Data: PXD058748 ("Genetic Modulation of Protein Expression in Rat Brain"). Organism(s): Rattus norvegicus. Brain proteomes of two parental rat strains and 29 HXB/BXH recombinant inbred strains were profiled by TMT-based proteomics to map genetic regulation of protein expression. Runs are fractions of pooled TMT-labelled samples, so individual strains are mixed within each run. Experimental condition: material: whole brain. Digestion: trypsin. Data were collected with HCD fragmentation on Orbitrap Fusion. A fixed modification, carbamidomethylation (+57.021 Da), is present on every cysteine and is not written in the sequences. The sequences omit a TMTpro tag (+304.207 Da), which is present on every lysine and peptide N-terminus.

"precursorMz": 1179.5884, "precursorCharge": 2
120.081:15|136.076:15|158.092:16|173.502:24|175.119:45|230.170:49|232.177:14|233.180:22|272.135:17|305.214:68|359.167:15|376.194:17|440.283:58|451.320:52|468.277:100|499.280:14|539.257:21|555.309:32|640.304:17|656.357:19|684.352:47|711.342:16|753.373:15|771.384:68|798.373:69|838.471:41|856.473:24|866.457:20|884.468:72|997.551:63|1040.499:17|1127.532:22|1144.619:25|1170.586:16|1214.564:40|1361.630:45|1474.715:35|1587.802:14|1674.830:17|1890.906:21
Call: YSESLLFSSLESATYSNR
Probability correct: 0.99
Next best: none
Calculated monoisotopic mass: 2357.1712 Da
Error: -3.8 ppm
Cleavages seen: 15 of 17
Protein: Mitochondrial import receptor subunit TOM34 (Tomm34, Q3KRD5)
Position in protein: 216-233
Species: Rattus norvegicus
Measured neutral mass: 2357.162 Da
Order not shown by the fragments: L10-E11, S16-N17
Peak assignments: immonium F at 120.081 | immonium Y at 136.076 | y1-NH3 at 158.092 | y1 at 175.119 | y2-NH3 at 272.135 | tag ion at 305.214 | y3-NH3 at 359.167 | y3 at 376.194 | a1 at 440.283 | b1 at 468.277 | y4 at 539.257 | b2 at 555.309 | y5 at 640.304 | a3 at 656.357 | b3 at 684.352 | y6 at 711.342 | b4-H2O at 753.373 | b4 at 771.384 | y7 at 798.373 | a5 at 856.473 | b5-H2O at 866.457 | b5 at 884.468 | b6 at 997.551 | y9 at 1040.499 | y10 at 1127.532 | b7 at 1144.619 | precursor-H2O^2 at 1170.586 | y11 at 1214.564 | y12 at 1361.630 | y13 at 1474.715 | y14 at 1587.802 | y15 at 1674.830 | y17 at 1890.906